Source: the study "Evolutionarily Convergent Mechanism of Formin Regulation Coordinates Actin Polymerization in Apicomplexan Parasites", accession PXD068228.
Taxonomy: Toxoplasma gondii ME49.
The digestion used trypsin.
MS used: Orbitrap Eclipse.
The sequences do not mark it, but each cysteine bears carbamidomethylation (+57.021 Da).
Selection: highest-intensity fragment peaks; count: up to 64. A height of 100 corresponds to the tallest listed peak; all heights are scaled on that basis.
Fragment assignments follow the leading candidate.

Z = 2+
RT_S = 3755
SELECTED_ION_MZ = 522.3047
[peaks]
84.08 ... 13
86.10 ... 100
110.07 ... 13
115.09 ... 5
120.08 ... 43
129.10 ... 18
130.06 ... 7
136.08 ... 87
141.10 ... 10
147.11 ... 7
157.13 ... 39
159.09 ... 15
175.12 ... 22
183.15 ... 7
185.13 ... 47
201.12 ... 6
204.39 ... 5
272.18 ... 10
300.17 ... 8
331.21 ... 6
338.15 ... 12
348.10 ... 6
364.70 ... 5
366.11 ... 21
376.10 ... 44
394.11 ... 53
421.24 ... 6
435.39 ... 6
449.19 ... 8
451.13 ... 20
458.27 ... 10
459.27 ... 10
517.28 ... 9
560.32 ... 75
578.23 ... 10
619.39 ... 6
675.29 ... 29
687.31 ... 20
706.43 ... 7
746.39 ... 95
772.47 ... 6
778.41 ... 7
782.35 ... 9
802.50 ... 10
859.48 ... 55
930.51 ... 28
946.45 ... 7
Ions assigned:
immonium L/I: 86.10
a2: 157.13
immonium W: 159.09
y1: 175.12
b2: 185.13
internal LW-CO: 272.18
internal LW: 300.17
y3: 331.21
y6-H2O++: 364.70
y7-H2O++: 421.24
y4: 459.27
y5: 560.32
y6: 746.39
y7: 859.48
y8: 930.51
Hits: {"LALWTQGVR": "firm"}
Modifications: none | Elemental formula: C48H78N14O12 | Theoretical neutral mass: 1042.5924 Da | Bond coverage: 7 of 8 | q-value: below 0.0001 | Neutral mass: 1042.595 Da